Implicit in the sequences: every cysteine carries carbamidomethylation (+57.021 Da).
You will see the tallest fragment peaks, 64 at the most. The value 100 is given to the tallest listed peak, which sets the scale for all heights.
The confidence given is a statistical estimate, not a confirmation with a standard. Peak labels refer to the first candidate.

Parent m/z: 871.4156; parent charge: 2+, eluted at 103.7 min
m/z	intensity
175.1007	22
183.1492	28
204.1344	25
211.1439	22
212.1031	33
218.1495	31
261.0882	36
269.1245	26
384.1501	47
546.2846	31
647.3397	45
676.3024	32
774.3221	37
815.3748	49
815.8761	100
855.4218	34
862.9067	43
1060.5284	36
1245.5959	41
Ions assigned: y2 +AK = 218.15 | y5 +AEQ = 546.28 | y6 +T = 647.34 | y8 +AH = 855.42 | y11 +WGF = 1245.60 | b2 +LP = 211.14 | a2 = 183.15 | prec-NH3(2+) = 862.91 | internal-PNG = 269.12 | internal-PNGD = 384.15
Rank 1: LPNGDWGFAHTAEQAK (fairly confident)
PTMs: none; Elemental formula: C78H112N22O24; Theoretical neutral mass: 1740.8220 Da; Intensity explained: 48%; Cleavages seen: 6 of 15; Protein: ATP synthase subunit a (atpB, Q9HT14); Position in protein: 22-37; Protein's organism: Pseudomonas aeruginosa; Neutral mass: 1740.817 Da; Order taken from the database: L1-P2, N3-D5, W6-F8, A9-H10, A12-Q14, A15-K16

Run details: Origin (species): Pseudomonas aeruginosa PAO1. Conditions of this sample: material: cells; medium: M9 minimal medium; time: 16 h (mid-log phase). Digestion of the proteins employed trypsin. Recorded on Q Exactive.